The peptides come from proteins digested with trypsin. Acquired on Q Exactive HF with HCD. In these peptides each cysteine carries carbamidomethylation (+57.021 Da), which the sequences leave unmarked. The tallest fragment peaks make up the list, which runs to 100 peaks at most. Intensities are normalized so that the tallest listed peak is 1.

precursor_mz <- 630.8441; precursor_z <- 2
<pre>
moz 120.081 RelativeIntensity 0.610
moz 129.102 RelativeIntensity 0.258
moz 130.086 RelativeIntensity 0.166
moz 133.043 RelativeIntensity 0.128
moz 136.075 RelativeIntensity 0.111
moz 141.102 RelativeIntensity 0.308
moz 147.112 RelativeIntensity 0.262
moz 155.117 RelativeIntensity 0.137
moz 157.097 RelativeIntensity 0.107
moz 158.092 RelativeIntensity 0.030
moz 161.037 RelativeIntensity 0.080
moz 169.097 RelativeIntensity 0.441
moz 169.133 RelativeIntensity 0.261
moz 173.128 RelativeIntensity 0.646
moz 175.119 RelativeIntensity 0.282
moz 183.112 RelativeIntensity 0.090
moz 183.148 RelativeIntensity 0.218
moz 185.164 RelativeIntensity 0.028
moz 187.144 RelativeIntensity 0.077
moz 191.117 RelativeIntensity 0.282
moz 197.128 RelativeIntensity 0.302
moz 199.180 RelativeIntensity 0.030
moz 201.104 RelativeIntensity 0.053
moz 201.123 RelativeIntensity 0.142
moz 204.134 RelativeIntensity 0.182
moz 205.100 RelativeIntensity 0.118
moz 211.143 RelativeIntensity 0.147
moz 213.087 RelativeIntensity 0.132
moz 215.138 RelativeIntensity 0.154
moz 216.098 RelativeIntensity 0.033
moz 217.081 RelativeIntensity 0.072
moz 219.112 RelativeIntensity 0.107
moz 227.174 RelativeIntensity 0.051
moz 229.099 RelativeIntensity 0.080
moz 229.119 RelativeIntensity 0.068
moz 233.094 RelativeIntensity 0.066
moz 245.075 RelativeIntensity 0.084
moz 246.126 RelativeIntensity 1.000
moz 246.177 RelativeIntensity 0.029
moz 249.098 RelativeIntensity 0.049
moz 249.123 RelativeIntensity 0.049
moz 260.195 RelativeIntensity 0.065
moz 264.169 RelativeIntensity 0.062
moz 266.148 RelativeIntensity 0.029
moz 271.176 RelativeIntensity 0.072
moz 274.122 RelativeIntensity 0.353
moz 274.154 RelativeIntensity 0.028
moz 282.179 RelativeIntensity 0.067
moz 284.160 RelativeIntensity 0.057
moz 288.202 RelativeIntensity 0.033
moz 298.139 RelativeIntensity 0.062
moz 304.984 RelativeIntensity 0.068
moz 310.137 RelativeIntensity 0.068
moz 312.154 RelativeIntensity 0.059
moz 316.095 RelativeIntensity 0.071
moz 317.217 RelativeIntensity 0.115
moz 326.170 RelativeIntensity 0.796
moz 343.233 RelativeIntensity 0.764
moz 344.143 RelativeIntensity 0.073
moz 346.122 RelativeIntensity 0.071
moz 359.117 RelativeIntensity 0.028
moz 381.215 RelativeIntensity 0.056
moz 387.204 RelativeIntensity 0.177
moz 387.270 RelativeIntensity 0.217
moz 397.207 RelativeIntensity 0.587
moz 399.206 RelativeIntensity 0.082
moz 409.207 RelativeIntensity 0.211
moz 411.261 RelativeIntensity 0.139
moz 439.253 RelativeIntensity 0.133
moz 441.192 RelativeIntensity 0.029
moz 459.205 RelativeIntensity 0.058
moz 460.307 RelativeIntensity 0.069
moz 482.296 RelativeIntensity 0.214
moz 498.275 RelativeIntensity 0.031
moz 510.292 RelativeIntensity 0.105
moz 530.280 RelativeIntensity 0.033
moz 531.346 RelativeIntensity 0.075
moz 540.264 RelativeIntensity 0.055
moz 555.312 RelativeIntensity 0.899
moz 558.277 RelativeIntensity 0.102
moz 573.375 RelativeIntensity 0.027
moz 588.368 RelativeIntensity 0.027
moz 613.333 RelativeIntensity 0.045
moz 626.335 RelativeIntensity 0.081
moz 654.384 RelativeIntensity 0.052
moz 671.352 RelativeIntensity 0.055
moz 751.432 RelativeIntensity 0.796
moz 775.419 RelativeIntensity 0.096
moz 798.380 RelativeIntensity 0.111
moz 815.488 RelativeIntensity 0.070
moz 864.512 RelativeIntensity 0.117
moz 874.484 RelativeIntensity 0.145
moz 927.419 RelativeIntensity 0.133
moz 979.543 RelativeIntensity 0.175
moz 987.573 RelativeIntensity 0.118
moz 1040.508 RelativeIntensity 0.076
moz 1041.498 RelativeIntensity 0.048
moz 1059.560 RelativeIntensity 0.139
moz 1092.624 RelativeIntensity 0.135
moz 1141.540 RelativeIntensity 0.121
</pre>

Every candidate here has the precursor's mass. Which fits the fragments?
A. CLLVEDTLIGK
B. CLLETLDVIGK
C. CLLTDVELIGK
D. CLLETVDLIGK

Result: A, CLLVEDTLIGK.

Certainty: 99%
Identified fragments:
129.102 y1-H2O
130.086 y1-NH3
133.043 a1
147.112 y1
204.134 y2
246.126 a2
274.122 b2
317.217 y3
387.204 b3
531.346 y5
775.419 y7
874.484 y8
987.573 y9
Likely interfering peptide: APLDIPVPDPVK [z=2] - b2 169.097, b3 282.179, y3 343.233, b4 397.207, b5 510.292, y5 555.312, y6 654.384, y7 751.432, y8 864.512, y9 979.543, y10 1092.624